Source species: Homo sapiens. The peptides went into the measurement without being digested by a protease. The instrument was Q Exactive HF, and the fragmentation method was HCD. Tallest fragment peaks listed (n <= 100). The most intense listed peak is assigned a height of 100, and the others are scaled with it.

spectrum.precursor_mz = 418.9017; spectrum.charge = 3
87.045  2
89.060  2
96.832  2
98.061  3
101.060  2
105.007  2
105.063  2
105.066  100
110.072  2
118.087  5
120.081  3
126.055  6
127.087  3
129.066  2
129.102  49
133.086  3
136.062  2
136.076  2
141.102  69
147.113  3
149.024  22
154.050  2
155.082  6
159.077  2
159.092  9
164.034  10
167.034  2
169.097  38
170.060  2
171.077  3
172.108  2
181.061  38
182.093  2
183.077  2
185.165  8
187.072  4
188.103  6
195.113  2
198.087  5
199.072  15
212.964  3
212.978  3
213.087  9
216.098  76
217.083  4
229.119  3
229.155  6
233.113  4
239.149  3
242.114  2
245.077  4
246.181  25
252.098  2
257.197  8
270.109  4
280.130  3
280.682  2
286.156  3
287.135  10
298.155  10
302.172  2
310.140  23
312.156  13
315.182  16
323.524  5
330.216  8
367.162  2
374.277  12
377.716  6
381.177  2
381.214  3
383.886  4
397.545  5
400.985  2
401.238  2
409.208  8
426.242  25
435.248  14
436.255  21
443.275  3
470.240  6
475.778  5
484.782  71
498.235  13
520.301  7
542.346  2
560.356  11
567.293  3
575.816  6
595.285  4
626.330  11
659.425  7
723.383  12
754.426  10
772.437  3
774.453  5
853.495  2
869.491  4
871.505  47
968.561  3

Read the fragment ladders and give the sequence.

Precursor m/z = 418.9017, charge = 3+, neutral mass = 1253.683 Da.

y ions: C-terminus first, starting mass water plus a proton (19.018):
y1 118.087: +99.069 = V
y2 246.181: +128.094 = K
y3 374.277: +128.096 = K
y4 560.356: +186.079 = W
y5 659.425: +99.069 = V
y6 774.453: +115.028 = D
y7 871.505: +97.052 = P
y8 968.561: +97.056 = P
Going from the last y ion to the whole peptide (MH+): 286.13 = an unassigned stretch

The b series goes from the N-terminus, and its starting value is a proton (1.007):
b2 216.098: +215.091 = possibly N + T, or Q + S
b3 287.135: +71.037 = A

These steps get as far as (215.091 Da)APPDVWKKV, leaving the gaps open.

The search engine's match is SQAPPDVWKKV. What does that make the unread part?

The gap of 215.091 is SQ, calculated 215.091.
The peptide's calculated mass is 1253.677 Da.

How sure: almost certain
Ions assigned:
* 118.09 = y1
* 246.18 = y2
* 374.28 = y3
* 560.36 = y4
* 280.68 = y4^2+
* 659.43 = y5
* 330.22 = y5^2+
* 774.45 = y6
* 871.51 = y7
* 436.26 = y7^2+
* 968.56 = y8
* 484.78 = y8^2+
* 323.52 = y8^3+
* 520.30 = y9^2+
* 216.10 = b2
* 287.14 = b3
* 229.16 = y2-NH3
* 542.35 = y4-H2O
* 853.50 = y7-H2O
* 475.78 = y8-H2O^2+
* 575.82 = y10-NH3^2+
* 198.09 = b2-H2O
* 199.07 = b2-NH3
* 270.11 = b3-NH3
* 367.16 = b4-NH3
* 188.10 = a2
* 310.14 = internal PPD
* 312.16 = internal PDV
* 381.18 = internal APPD
* 409.21 = internal PPDV
* 443.28 = internal WKK
* 498.24 = internal PDVW
* 595.29 = internal PPDVW
* 626.33 = internal PDVWK
* 723.38 = internal PPDVWK
* 754.43 = internal PDVWKK
* 159.09 = immonium W